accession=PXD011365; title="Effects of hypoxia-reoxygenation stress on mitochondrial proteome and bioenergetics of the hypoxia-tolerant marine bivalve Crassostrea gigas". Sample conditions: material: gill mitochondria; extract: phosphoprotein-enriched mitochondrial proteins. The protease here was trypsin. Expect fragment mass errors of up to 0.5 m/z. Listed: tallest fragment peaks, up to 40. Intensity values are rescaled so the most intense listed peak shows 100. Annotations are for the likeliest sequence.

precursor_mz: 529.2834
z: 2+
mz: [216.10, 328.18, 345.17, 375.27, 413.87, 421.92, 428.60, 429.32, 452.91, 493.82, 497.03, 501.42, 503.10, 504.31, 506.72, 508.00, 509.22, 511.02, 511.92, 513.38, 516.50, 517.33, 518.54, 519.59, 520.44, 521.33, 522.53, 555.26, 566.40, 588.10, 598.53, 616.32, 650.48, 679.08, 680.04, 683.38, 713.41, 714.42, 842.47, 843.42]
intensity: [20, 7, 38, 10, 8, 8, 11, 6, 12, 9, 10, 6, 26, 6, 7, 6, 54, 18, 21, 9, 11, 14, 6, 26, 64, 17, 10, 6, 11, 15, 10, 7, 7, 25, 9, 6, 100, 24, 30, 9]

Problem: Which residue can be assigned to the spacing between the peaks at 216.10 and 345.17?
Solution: Spacing 129.07 -> glutamate (E), residue mass 129.04.

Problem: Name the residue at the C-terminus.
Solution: R, that is, arginine.

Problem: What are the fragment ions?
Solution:
375.27  y3 +TVR
616.32  y6 +LGA
713.41  y7 +P
842.47  y8 +E
421.92  y8^2
216.10  b2 +TN
345.17  b3 +E
555.26  b5 +PL
683.38  b7 +GA
429.32  y4-17
328.18  b3-17
520.44  parent-18^2
714.42  y7 iso1
843.42  y8 iso1

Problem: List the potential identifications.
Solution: TNEPLGATVR [very strong, 99%]

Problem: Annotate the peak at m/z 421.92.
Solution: The peak at m/z 421.92 belongs to y8^2, i.e. the last 8 residues (EPLGATVR), charge 2+.

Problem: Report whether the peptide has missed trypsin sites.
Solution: There are none.

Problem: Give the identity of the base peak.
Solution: m/z 713.41 represents y7, namely the last 7 residues (PLGATVR), charge 1+.